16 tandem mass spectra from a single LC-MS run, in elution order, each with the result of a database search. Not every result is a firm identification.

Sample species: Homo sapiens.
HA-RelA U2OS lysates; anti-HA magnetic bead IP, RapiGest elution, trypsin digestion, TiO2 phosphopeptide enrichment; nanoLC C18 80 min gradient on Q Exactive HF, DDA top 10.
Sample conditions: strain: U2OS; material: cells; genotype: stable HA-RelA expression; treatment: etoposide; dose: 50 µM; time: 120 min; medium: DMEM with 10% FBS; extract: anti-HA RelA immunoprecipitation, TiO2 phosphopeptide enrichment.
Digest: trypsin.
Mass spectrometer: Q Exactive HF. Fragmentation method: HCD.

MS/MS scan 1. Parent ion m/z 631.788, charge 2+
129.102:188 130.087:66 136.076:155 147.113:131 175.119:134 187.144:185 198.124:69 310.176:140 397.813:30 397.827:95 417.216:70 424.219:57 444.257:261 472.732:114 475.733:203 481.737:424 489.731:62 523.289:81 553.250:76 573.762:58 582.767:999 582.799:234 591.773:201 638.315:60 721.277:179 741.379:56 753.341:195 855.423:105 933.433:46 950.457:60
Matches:
1) TLS(ph)KDDVNYK | 95%
Calculated mass: 1261.5591 Da | Source protein: Phosphatidylserine synthase 1 (PTDSS1, P48651) | Protein positions: 9-18 | Organism: Homo sapiens | Residues whose order the peaks leave open: T1-K4
Ions assigned: y1-18 = 129.102, y1-17 = 130.087, Imm-Y = 136.076, y1 = 147.113, a2 = 187.144, y2 = 310.176, y3 = 424.219, y8-98^2 = 475.733, y4 = 523.289, p-98^2 = 582.799, y5 = 638.315, b7-98 = 741.379, y6 = 753.341, b8-98 = 855.423, y8-98 = 950.457

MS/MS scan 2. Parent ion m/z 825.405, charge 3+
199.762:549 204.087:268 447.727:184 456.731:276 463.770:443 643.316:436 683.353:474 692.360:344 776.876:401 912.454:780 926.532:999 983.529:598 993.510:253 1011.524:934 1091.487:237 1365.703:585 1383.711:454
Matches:
1) RSSQPSPTAVPASDS(ph)PPTKQEVK | 50%
2) RSSQPSPTAVPAS(ph)DSPPTKQEVK | 10%
Localization is not certain.
Ions assigned (top candidate): b9-18^2 = 447.727, b9^2 = 456.731, y8^2 = 463.770, b6 = 643.316, y13-98^2 = 683.353, b9 = 912.454, y8 = 926.532, a10 = 983.529, b10-18 = 993.510, b10 = 1011.524, y13-98 = 1365.703

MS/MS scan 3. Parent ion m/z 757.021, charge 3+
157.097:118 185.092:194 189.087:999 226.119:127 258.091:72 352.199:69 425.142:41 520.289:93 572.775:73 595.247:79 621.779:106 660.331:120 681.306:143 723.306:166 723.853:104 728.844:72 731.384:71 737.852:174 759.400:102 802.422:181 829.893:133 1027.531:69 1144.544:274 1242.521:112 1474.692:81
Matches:
1) TLHPAPNAPQPC(cam)QVS(ph)SLSER | 30%
2) TLHPAPNAPQPC(cam)QVSS(ph)LSER | 30%
3) TLHPAPNAPQPC(cam)QVSSLS(ph)ER | 30%
Localization is not certain.
Source protein: 1-phosphatidylinositol 4,5-bisphosphate phosphodiesterase delta-3 (PLCD3, Q8N3E9) | Protein positions: 542-561 | Organism: Homo sapiens
Ions assigned (top candidate): b3 = 352.199, b5 = 520.289, y10-98^2 = 572.775, y6-98 = 660.331, b7 = 731.384, y7-98 = 759.400, b8 = 802.422, b10 = 1027.531, y10-98 = 1144.544, y10 = 1242.521

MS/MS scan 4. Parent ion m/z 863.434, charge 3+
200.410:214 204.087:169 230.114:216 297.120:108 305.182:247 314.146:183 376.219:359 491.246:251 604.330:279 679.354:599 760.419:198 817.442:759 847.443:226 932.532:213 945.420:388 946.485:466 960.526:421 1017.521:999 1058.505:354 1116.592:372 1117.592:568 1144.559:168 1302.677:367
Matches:
1) S(ph)PRPTSAPAITQGQVAEGGVLDASAK | 40%
2) SPRPTS(ph)APAITQGQVAEGGVLDASAK | 35%
3) SPRPT(ph)SAPAITQGQVAEGGVLDASAK | 10%
Localization is not certain.
Source protein: Protein 4.1 (EPB41, P11171) | Protein positions: 555-580 | Organism: Homo sapiens
Ions assigned (top candidate): internal-TQ = 230.114, y3 = 305.182, internal-QGQ = 314.146, y4 = 376.219, y5 = 491.246, y6 = 604.330, b7-98 = 679.354, y8 = 760.419, y9 = 817.442, b9-98 = 847.443, b9 = 945.420, y10 = 946.485, b10-98 = 960.526, y11 = 1017.521, b10 = 1058.505, y12 = 1116.592

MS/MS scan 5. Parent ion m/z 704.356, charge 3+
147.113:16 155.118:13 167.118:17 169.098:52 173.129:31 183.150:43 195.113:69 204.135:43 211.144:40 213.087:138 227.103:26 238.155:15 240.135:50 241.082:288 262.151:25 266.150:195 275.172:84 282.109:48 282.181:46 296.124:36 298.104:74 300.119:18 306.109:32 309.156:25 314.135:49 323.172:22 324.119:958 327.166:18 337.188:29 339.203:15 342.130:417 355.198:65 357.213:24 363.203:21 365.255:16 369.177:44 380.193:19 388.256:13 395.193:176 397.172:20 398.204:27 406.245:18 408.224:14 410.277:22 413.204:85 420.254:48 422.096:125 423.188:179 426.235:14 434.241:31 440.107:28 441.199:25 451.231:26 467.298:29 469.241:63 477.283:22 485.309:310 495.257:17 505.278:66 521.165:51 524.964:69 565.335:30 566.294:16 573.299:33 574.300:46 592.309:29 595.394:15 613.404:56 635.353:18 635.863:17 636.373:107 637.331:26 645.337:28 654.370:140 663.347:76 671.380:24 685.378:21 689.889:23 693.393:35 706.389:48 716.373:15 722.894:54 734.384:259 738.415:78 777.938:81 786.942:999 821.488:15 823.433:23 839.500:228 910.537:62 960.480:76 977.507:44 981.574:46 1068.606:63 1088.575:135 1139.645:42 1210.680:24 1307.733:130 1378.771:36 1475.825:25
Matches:
1) (ac)-S(ph)ETVPPAPAASAAPEKPLAGK | 98%
Calculated mass: 2110.0348 Da | Source protein: Histone H1.1 (H1-1, Q02539) | Protein positions: 2-22 | Organism: Homo sapiens | Residues whose order the peaks leave open: S1-T3, P14-E15
Ions assigned: y1 = 147.113, internal-PP-28 = 167.118, internal-PA = 169.098, internal-PL-28 = 183.150, internal-PP = 195.113, y2 = 204.135, internal-PL = 211.144, internal-PE = 227.103, internal-APA = 240.135, b2-98 = 241.082, internal-PPA = 266.150, y3 = 275.172, internal-PLA = 282.181, internal-PAAS = 327.166, internal-PAPA = 337.188, internal-PLAG = 339.203, b3-98 = 342.130, internal-PEK = 355.198, internal-PPAP = 363.203, internal-AAPE = 369.177, y4 = 388.256, internal-PAASA = 398.204, internal-PAPAA = 408.224, internal-KPLA = 410.277, y8^2 = 420.254, b3-18 = 422.096, internal-APEK = 426.235, internal-PPAPA = 434.241, b3 = 440.107, b4-98 = 441.199, internal-PAASAA = 469.241, y5 = 485.309, internal-PAPAAS = 495.257, internal-PPAPAA = 505.278, b4-18 = 521.165, internal-PEKPL = 565.335, y6 = 613.404, internal-PEKPLA = 636.373, y14^2 = 654.370, y15^2 = 689.889, y16^2 = 738.415, y17-18^2 = 777.938, y17^2 = 786.942, y8-18 = 821.488, y8 = 839.500, y9 = 910.537, y10 = 981.574, y11 = 1068.606, y12 = 1139.645, y13 = 1210.680, y14 = 1307.733, y15 = 1378.771, y16 = 1475.825

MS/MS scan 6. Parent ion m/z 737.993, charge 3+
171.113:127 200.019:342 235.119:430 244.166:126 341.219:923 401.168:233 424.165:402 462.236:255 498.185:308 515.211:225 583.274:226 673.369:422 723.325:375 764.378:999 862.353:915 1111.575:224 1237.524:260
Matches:
1) LGDDNLC(cam)NTPHLPPC(cam)S(ph)PPK | 90%
Calculated mass: 2210.9490 Da | Source protein: Cell division control protein 6 homolog (CDC6, Q99741) | Protein positions: 59-77 | Organism: Homo sapiens | Residues whose order the peaks leave open: L1-G2, L6-H11, P13-S16, P18-K19
Ions assigned: b2 = 171.113, internal-PH = 235.119, y2 = 244.166, y3 = 341.219, b4 = 401.168, b5-17 = 498.185, b5 = 515.211, y7-98 = 764.378, y7 = 862.353, y10-98 = 1111.575, b11 = 1237.524

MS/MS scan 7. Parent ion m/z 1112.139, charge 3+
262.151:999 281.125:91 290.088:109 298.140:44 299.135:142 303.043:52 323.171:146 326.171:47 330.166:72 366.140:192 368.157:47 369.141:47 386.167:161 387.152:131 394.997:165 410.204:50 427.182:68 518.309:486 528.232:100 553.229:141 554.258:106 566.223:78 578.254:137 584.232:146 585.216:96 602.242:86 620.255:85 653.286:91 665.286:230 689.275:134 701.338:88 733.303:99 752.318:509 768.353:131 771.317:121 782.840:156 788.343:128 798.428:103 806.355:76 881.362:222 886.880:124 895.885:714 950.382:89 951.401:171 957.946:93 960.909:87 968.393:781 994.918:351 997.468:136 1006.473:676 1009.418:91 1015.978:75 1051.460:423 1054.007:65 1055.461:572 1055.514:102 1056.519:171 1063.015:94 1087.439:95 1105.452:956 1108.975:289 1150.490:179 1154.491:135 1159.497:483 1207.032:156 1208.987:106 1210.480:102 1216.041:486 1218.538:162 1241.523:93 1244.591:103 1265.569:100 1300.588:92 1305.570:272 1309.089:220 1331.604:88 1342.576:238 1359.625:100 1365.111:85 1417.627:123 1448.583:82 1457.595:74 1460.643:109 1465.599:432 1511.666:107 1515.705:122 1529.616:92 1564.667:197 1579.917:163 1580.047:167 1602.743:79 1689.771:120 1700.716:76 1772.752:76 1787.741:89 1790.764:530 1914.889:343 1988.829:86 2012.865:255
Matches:
1) NTTSSESVLTDLS(ph)EPEVC(cam)SIHSESSGGSDSR | 99%
Calculated mass: 3333.3828 Da | Source protein: StAR-related lipid transfer protein 13 (STARD13, Q9Y3M8) | Protein positions: 179-209 | Organism: Homo sapiens | Residues whose order the peaks leave open: N1-E6, S7-V8, L9-E14, P15-E16, G26-D29, S30-R31
Ions assigned: y2 = 262.151, b3-18 = 299.135, internal-PEV = 326.171, internal-LTD = 330.166, b4-18 = 386.167, b4-17 = 387.152, y11^2 = 553.229, y6 = 578.254, b6-18 = 602.242, b6 = 620.255, y13^2 = 653.286, y7 = 665.286, b7-18 = 689.275, y14^2 = 733.303, y8 = 752.318, y15^2 = 782.840, b8-18 = 788.343, b8 = 806.355, y9 = 881.362, y17-18^2 = 886.880, y17^2 = 895.885, y10-18 = 950.382, y18-18^2 = 951.401, y10 = 968.393, y19-98^2 = 994.918, y20-98^2 = 1051.460, y11-18 = 1087.439, y11 = 1105.452, y21-98^2 = 1108.975, y22-98^2 = 1159.497, y23-98^2 = 1216.041, y12 = 1218.538, y24-98^2 = 1265.569, y13 = 1305.570, y25-98^2 = 1309.089, y14-17 = 1448.583, y27-17^2 = 1457.595, y28-98^2 = 1460.643, y14 = 1465.599, y15 = 1564.667, y17-18 = 1772.752, y17 = 1790.764, y19-98 = 1988.829

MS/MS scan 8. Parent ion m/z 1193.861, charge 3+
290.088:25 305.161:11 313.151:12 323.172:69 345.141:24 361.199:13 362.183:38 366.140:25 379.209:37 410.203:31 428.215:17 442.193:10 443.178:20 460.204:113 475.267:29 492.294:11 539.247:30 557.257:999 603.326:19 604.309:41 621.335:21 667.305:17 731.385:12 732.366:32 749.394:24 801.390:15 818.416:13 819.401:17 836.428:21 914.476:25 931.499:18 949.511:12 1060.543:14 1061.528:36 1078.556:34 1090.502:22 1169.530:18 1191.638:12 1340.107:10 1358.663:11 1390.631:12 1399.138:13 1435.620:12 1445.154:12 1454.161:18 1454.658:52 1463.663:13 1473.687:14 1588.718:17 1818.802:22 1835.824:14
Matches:
1) QLHLEGASLELS(ph)DDDTESKTSDVNETQPPQSE | 35%
2) QLHLEGASLELSDDDTESKTS(ph)DVNETQPPQSE | 15%
3) QLHLEGASLELSDDDTES(ph)KTSDVNETQPPQSE | 15%
4) QLHLEGASLELSDDDT(ph)ESKTSDVNETQPPQSE | 10%
Localization is not certain.
Ions assigned (top candidate): internal-PQS = 313.151, internal-QPP = 323.172, y3-18 = 345.141, b3-18 = 361.199, b3-17 = 362.183, b3 = 379.209, b8-17^2 = 410.203, y4-18 = 442.193, y4-17 = 443.178, y4 = 460.204, b4 = 492.294, y5-18 = 539.247, y5 = 557.257, b5-18 = 603.326, b5-17 = 604.309, b5 = 621.335, y6-18 = 667.305, b7-18 = 731.385, b7-17 = 732.366, b7 = 749.394, b8-18 = 818.416, b8-17 = 819.401, b8 = 836.428, b9-18 = 931.499, b9 = 949.511, b10-18 = 1060.543, b10-17 = 1061.528, b10 = 1078.556, b11 = 1191.638, b26-98^2 = 1399.138, b17-98 = 1835.824

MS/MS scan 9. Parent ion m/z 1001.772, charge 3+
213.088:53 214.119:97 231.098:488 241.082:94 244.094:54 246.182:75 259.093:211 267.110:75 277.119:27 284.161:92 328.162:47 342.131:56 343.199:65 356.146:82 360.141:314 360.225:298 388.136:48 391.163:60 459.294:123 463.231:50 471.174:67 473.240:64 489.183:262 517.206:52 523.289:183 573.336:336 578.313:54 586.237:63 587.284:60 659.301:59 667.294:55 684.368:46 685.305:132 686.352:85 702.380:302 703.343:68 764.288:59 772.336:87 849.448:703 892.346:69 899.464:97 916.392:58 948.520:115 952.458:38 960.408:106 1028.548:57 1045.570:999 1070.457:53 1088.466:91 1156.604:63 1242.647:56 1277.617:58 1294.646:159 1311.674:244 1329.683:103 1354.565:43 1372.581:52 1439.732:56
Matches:
1) TEEEPVSGSSGSWDQSS(ph)QPVFENVNVK | 35%
2) TEEEPVSGSSGS(ph)WDQSSQPVFENVNVK | 20%
3) TEEEPVSGSS(ph)GSWDQSSQPVFENVNVK | 20%
4) TEEEPVSGSSGSWDQS(ph)SQPVFENVNVK | 15%
Localization is not certain.
Source protein: BRCA1-A complex subunit RAP80 (UIMC1, Q96RL1) | Protein positions: 189-215 | Organism: Homo sapiens
Ions assigned (top candidate): b2-18 = 213.088, internal-NV = 214.119, b2 = 231.098, internal-EE-18 = 241.082, internal-DQ = 244.094, y2 = 246.182, internal-EE = 259.093, internal-FE = 277.119, internal-PVS = 284.161, internal-NVN = 328.162, b3-18 = 342.131, y3-17 = 343.199, internal-EEP = 356.146, b3 = 360.141, y3 = 360.225, internal-EEE = 388.136, internal-FEN = 391.163, y4 = 459.294, b4-18 = 471.174, internal-PVFE = 473.240, b4 = 489.183, internal-SWDQ = 517.206, y9^2 = 523.289, y5 = 573.336, y10-18^2 = 578.313, b5 = 586.237, internal-PVFEN = 587.284, b6-18 = 667.294, y6-18 = 684.368, b6 = 685.305, internal-PVFENV = 686.352, y6 = 702.380, b7 = 772.336, y7 = 849.448, b9 = 916.392, y8 = 948.520, y9-17 = 1028.548, y9 = 1045.570, y10-17 = 1156.604, y11-98 = 1242.647, y12-98 = 1329.683

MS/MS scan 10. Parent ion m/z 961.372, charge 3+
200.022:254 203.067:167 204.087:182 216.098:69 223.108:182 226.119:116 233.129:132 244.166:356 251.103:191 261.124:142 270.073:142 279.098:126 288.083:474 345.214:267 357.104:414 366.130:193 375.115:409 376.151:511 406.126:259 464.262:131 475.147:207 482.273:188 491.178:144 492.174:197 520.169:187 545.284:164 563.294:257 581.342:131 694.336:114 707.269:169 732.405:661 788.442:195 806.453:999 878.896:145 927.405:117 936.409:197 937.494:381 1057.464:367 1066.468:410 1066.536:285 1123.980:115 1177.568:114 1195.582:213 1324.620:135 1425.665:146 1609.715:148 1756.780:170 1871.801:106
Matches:
1) DGDSYDPYDFS(ph)DTEEEMPQVHTPK | 95%
Calculated mass: 2881.0950 Da | Source protein: DNA replication licensing factor MCM3 (MCM3, P25205) | Protein positions: 701-724 | Organism: Homo sapiens | Residues whose order the peaks leave open: D1-D3, Y5-D12, P18-Q19, P23-K24
Ions assigned: internal-DS = 203.067, internal-SY-28 = 223.108, internal-PQ = 226.119, y4-17^2 = 233.129, y2 = 244.166, internal-SY = 251.103, internal-PY = 261.124, b3-18 = 270.073, internal-YD = 279.098, b3 = 288.083, y3 = 345.214, b4-18 = 357.104, internal-DSY = 366.130, b4 = 375.115, internal-YDP = 376.151, y4-18 = 464.262, y4 = 482.273, internal-DPYD = 491.178, b5-18 = 520.169, internal-PQVHT = 563.294, y5 = 581.342, y7-18 = 788.442, y7 = 806.453, y15-98^2 = 878.896, y16-98^2 = 936.409, y8 = 937.494, y18-98^2 = 1066.468, y9 = 1066.536, y19-98^2 = 1123.980, y10-18 = 1177.568, y10 = 1195.582, y11 = 1324.620, y12 = 1425.665, y14-98 = 1609.715, y15-98 = 1756.780, y16-98 = 1871.801

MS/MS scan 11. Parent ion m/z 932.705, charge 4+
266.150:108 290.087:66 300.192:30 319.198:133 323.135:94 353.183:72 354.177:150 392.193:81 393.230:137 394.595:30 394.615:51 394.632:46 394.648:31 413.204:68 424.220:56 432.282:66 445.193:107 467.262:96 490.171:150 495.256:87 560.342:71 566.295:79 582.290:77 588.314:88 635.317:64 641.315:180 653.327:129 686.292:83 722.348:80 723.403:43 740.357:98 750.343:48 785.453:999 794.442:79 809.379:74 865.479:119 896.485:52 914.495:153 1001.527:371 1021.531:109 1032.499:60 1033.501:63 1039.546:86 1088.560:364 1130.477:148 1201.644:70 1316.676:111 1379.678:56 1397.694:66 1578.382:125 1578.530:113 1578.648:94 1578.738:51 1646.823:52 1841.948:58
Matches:
1) LVSPPASAAASSPSSSPS(ph)PQPVSELDLSSEPQQLTAK | 60%
2) LVSPPASAAASSPSSS(ph)PSPQPVSELDLSSEPQQLTAK | 15%
Localization is not certain.
Ions assigned (top candidate): internal-PPA = 266.150, b3 = 300.192, y3 = 319.198, internal-SPPA = 353.183, internal-PQQ = 354.177, y7^2 = 393.230, internal-PVSE = 413.204, internal-PPASA = 424.220, y4 = 432.282, internal-SELD = 445.193, internal-PQQL = 467.262, internal-PS(ph)PQ = 490.171, internal-PPASAA = 495.256, y5 = 560.342, internal-PVSELD = 641.315, internal-PS(ph)PQPV = 686.292, b8 = 723.403, y7 = 785.453, b9 = 794.442, b10 = 865.479, y8-18 = 896.485, y8 = 914.495, y9 = 1001.527, b12-18 = 1021.531, b12 = 1039.546, y10 = 1088.560, y11 = 1201.644, y12 = 1316.676, b16-18 = 1379.678, b16 = 1397.694, y17 = 1841.948

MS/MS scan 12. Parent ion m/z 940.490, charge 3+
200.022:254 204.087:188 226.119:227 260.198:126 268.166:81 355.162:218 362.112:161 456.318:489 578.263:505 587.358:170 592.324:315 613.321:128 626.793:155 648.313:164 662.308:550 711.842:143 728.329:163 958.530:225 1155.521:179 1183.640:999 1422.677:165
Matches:
1) LTPPS(ph)PVRSEPQPAVPQELEMPVLK | 30%
2) LT(ph)PPSPVRSEPQPAVPQELEMPVLK | 15%
3) LTPPSPVRS(ph)EPQPAVPQELEMPVLK | 10%
Localization is not certain.
Ions assigned (top candidate): internal-PQ = 226.119, y2 = 260.198, internal-PAV = 268.166, internal-EPQ = 355.162, internal-PPS(ph) = 362.112, y4 = 456.318, y5 = 587.358, y10^2 = 592.324, internal-PQELEM = 728.329, y8 = 958.530, y10 = 1183.640

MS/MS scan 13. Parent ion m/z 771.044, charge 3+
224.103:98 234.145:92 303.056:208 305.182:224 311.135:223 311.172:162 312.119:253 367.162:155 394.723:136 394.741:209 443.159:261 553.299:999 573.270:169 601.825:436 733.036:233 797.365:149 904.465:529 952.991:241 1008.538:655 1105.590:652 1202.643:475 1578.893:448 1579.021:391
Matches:
1) QAEMLQNLT(ph)PPPSYAATIASK | 90%
Calculated mass: 2310.0967 Da | Source protein: Krueppel-like factor 5 (KLF5, Q13887) | Protein positions: 315-335 | Organism: Homo sapiens | Residues whose order the peaks leave open: Q1-L5, Q6-T9, P12-I18, S20-K21
Ions assigned: y2 = 234.145, y3 = 305.182, b3-18 = 311.135, b3-17 = 312.119, b4-17 = 443.159, y11^2 = 553.299, b5 = 573.270, y12^2 = 601.825, b7-18 = 797.365, y10 = 1008.538, y11 = 1105.590, y12 = 1202.643

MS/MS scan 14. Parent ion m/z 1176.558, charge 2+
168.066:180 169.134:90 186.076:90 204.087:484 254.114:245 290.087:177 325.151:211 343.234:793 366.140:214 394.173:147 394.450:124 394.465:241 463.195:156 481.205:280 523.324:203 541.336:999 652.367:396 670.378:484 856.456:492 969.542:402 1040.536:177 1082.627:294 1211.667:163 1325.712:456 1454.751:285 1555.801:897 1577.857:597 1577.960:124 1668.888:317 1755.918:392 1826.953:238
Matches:
1) SSS(ph)PSASLTENELLWEPTPVK | 90%
Calculated mass: 2351.0934 Da | Source protein: Isoform 3 of Histone-lysine N-methyltransferase NSD2 (NSD2, O96028-3) | Protein positions: 616-636 | Organism: Homo sapiens | Residues whose order the peaks leave open: S1-S5, P17-T18, P19-K21
Ions assigned: y3 = 343.234, y5-18 = 523.324, y5 = 541.336, y6-18 = 652.367, y6 = 670.378, y7 = 856.456, y8 = 969.542, y19-98^2 = 1040.536, y9 = 1082.627, y10 = 1211.667, y11 = 1325.712, y12 = 1454.751, y13 = 1555.801, y14 = 1668.888, y15 = 1755.918, y16 = 1826.953

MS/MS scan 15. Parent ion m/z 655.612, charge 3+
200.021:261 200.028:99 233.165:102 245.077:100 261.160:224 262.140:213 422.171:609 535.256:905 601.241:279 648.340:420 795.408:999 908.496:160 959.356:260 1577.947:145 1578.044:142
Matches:
1) NSGS(ph)C(cam)LGGDEIFLLC(cam)DK | 45%
2) NS(ph)GSC(cam)LGGDEIFLLC(cam)DK | 45%
Localization is not certain.
Source protein: Transcription factor p65 (RELA, Q04206) | Protein positions: 202-218 | Organism: Homo sapiens
Ions assigned (top candidate): internal-IF-28 = 233.165, internal-DE = 245.077, internal-IF = 261.160, y2 = 262.140, y3 = 422.171, y4 = 535.256, b6-98 = 601.241, y5 = 648.340, y6 = 795.408, y7 = 908.496, b10-98 = 959.356

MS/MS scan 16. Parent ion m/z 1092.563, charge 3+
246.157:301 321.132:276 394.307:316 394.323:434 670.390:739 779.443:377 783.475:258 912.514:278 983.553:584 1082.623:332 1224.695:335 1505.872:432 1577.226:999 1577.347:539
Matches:
1) QVS(ph)GAAALVPAPSGPDSGQPLAAAVAELPVLDAR | 75%
2) QVSGAAALVPAPS(ph)GPDSGQPLAAAVAELPVLDAR | 5%
3) QVSGAAALVPAPSGPDS(ph)GQPLAAAVAELPVLDAR | 5%
Localization is not certain.
Source protein: Peroxiredoxin-like 2C (PRXL2C, Q7RTV5) | Protein positions: 10-43 | Organism: Homo sapiens
Ions assigned (top candidate): y2 = 246.157, y6 = 670.390, b9-98 = 779.443, y7 = 783.475, y8 = 912.514, y9 = 983.553, y10 = 1082.623, y12 = 1224.695, y15 = 1505.872